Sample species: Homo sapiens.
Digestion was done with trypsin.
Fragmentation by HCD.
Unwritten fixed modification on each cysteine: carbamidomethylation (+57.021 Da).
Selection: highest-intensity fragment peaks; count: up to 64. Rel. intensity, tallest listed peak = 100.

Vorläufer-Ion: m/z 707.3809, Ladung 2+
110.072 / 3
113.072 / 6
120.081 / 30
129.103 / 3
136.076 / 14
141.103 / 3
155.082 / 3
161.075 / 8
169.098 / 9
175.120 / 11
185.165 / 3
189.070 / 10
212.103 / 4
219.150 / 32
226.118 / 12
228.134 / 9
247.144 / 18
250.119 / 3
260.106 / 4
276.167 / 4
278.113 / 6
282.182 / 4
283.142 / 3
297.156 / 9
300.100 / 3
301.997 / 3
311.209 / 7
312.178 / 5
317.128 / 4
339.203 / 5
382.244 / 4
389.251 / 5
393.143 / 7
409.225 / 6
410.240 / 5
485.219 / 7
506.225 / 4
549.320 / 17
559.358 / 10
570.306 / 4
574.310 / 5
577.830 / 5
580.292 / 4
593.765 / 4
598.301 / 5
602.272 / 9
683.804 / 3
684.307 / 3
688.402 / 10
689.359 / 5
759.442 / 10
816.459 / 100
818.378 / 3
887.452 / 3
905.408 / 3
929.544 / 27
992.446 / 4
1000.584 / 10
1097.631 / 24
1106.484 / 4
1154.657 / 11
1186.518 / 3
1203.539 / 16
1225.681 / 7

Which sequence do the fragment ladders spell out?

Precursor at m/z 707.3809 and 2+, hence neutral mass 1412.747 Da.

With water plus a proton (19.018) as the starting point, the y ladder from the C-terminus reads:
y1 175.120: +156.102 = R
y2 276.167: +101.047 = T
y3 389.251: +113.084 = L/I
y5 559.358: +170.107 = tentatively A + V, or G + L/I, order unknown
y6 688.402: +129.044 = E
y7 759.442: +71.040 = A
y8 816.459: +57.017 = G
y9 929.544: +113.085 = L/I
y10 1000.584: +71.040 = A
y11 1097.631: +97.047 = P
y12 1154.657: +57.026 = G
y13 1225.681: +71.024 = A
Gap from the last y ion to MH+: 188.07 = tentatively G + M, or S + T, order unknown

The b ions, taken from the N-terminus, build up from a proton (1.007):
b2 189.070: +188.063 = tentatively G + M, or S + T, order unknown
b3 260.106: +71.036 = A
b4 317.128: +57.022 = G
b6 485.219: +168.091 = tentatively A + P, order unknown
b7 598.301: +113.082 = L/I

Result: [188.063 Da]AGPALGAE[170.107 Da]LTR, incomplete where a mass is shown. L = Leu or Ile.

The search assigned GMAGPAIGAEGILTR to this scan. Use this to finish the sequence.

188.063 = GM (calculated 188.062)
170.107 = GI (calculated 170.106)
Its calculated mass is 1412.745 Da, and the precursor gives 1412.747.

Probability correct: 99%
Matched peaks: 141.103 internal-PA-CO, 155.082 internal-GP, 161.075 a2, 169.098 internal-PA, 175.120 y1, 189.070 b2, 226.118 internal-AGP, 260.106 b3, 276.167 y2, 282.182 internal-PAI, 297.156 internal-AGPA, 317.128 b4, 339.203 internal-GPAI, 389.251 y3, 410.240 internal-PAIGA, 485.219 b6, 549.320 y11^2, 559.358 y5, 570.306 a7, 577.830 y12^2, 580.292 b7-H2O, 598.301 b7, 688.402 y6, 759.442 y7, 816.459 y8, 929.544 y9, 1000.584 y10, 1097.631 y11, 1154.657 y12, 1225.681 y13
Another precursor seems to contribute: FVINYDYPNSSEDYVHR/3 at m/z 706.66, with 247.144 b2, 312.178 y2, 574.310 y4, 818.378 y6, 905.408 y7, 992.446 y8, 1106.484 y9, 1203.539 y10